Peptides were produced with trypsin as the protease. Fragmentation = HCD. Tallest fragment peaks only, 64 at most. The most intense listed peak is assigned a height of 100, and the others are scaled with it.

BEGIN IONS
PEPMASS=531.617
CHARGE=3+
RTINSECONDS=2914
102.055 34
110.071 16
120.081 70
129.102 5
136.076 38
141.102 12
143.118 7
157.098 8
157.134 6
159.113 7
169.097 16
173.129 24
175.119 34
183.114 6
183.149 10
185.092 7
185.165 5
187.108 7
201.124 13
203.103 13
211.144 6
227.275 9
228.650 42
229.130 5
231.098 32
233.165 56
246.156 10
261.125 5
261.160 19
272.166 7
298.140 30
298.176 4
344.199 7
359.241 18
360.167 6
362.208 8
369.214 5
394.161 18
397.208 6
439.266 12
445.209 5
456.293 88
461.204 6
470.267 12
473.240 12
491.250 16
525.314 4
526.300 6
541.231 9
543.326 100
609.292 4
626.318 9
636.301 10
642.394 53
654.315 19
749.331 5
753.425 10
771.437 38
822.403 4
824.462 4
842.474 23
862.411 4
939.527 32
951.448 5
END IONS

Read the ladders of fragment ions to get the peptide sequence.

The precursor ion (m/z 531.617, charge 3+) has a neutral mass of 1591.829 Da.

Stepping through the y ions from the C-terminus, beginning from water plus a proton (19.018):
y1 175.119: +156.101 = R
y2 246.156: +71.037 = A
y3 359.241: +113.085 = L/I
y4 456.293: +97.052 = P
y5 543.326: +87.033 = S
y6 642.394: +99.068 = V
y7 771.437: +129.043 = E
y8 842.474: +71.037 = A
y9 939.527: +97.053 = P
What is left from the last y ion to MH+: 653.31 = a gap, left open

From the N-terminus, the b series, with one proton (1.007) as its origin:
b2 261.160: +260.153 = a mass that would fit F + L/I
b3 362.208: +101.048 = T
b4 491.250: +129.042 = E
b5 654.315: +163.065 = Y
b7 822.403: +168.088 = a mass that would fit A + P
b8 951.448: +129.045 = E

So far the sequence reads <260.153>TEYPAEVSPLAR, with masses in place of the unread parts. L stands for leucine or isoleucine, which have the same mass.

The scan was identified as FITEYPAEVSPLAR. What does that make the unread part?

- FI: calculated 260.152, observed 260.153
Total: 1591.825 Da calculated, 1591.829 Da from the precursor.

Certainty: 99%
Peak annotations: [(102.055, "immonium E"), (120.081, "immonium F"), (136.076, "immonium Y"), (141.102, "int. PA-CO"), (157.098, "int. SP-CO"), (159.113, "int. VS-CO"), (169.097, "int. PA"), (175.119, "y1"), (183.149, "int. PL-CO"), (185.092, "int. SP"), (187.108, "int. VS"), (203.103, "int. TE-CO"), (211.144, "int. PL"), (228.650, "y4(2+)"), (229.130, "y2-NH3"), (231.098, "int. TE"), (233.165, "a2"), (246.156, "y2"), (261.125, "int. YP"), (261.160, "b2"), (272.166, "y5(2+)"), (298.140, "int. PAE"), (298.176, "int. SPL"), (344.199, "b3-H2O"), (359.241, "y3"), (362.208, "b3"), (369.214, "int. SPLA"), (394.161, "int. TEY"), (397.208, "int. PAEV"), (439.266, "y4-NH3"), (456.293, "y4"), (461.204, "int. EYPA"), (470.267, "y9(2+)"), (473.240, "b4-H2O"), (491.250, "b4"), (525.314, "y5-H2O"), (526.300, "y5-NH3"), (543.326, "y5"), (626.318, "a5"), (636.301, "b5-H2O"), (642.394, "y6"), (654.315, "b5"), (753.425, "y7-H2O"), (771.437, "y7"), (822.403, "b7"), (824.462, "y8-H2O"), (842.474, "y8"), (939.527, "y9"), (951.448, "b8")]